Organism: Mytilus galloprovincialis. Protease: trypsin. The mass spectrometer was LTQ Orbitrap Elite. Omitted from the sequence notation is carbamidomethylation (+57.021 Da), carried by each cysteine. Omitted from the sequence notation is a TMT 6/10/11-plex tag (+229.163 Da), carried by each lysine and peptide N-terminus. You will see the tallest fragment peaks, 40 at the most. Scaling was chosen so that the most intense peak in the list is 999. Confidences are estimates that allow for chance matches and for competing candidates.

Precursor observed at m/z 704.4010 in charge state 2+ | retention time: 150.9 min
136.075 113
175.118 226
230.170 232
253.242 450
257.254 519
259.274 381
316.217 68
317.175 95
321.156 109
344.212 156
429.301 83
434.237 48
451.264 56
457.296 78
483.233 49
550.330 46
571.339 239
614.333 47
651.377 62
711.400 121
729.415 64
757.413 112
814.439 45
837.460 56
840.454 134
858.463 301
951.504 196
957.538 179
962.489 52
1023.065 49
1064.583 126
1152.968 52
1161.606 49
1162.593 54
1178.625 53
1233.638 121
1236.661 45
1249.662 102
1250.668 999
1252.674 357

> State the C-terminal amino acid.
Residue: arginine (R).

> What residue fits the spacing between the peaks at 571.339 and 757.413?
The gap equals 186.074 and corresponds to tryptophan (W), which has a residue mass of 186.079.

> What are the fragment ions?
175.12 [y(1) +R], 451.26 [y(3) +LY], 550.33 [y(4) +V], 651.38 [y(5) +T], 837.46 [y(6) +W], 951.50 [y(7) +N], 1064.58 [y(8) +I], 344.21 [b(1) +N], 457.30 [b(2) +I], 571.34 [b(3) +N], 757.41 [b(4) +W], 858.46 [b(5) +T], 957.54 [b(6) +V], 321.16 [y(2)-17], 434.24 [y(3)-17], 840.45 [b(5)-18], 316.22 [a(1)], 429.30 [a(2)], 136.08 [immonium Y], 230.17 [cleaved tag]

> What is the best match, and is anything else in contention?
NINWTVLYR
Assignment confidence: very strong, 99%